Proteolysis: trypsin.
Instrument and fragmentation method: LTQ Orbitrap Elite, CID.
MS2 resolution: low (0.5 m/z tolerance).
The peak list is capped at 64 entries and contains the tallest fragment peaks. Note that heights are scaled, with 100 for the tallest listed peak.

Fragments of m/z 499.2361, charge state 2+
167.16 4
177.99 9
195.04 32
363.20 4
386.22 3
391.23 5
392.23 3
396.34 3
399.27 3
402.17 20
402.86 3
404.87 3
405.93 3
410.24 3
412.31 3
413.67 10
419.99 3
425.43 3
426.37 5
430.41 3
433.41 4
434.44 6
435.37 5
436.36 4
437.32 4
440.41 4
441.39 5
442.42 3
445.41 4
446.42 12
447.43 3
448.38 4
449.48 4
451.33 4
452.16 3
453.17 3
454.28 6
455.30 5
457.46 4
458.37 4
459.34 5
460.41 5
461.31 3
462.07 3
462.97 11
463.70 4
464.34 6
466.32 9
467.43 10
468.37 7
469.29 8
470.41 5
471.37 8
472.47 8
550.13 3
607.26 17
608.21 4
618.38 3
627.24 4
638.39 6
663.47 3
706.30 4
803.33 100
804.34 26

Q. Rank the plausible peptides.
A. GHPVGASGC(cam)R
Estimated confidence: 99%

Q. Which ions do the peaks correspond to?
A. 167.16: a(2), 177.99: b(2)-NH3, 195.04: b(2), 363.20: a(4), 391.23: b(4), 402.17: y(8)++, 550.13: y(5), 607.26: y(6), 608.21: y(6) iso1, 706.30: y(7), 803.33: y(8), 804.34: y(8) iso1

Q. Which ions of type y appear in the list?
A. y5, y6, y7 and y8.

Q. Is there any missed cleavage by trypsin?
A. Missed sites: 0.

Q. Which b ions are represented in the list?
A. b2 and b4.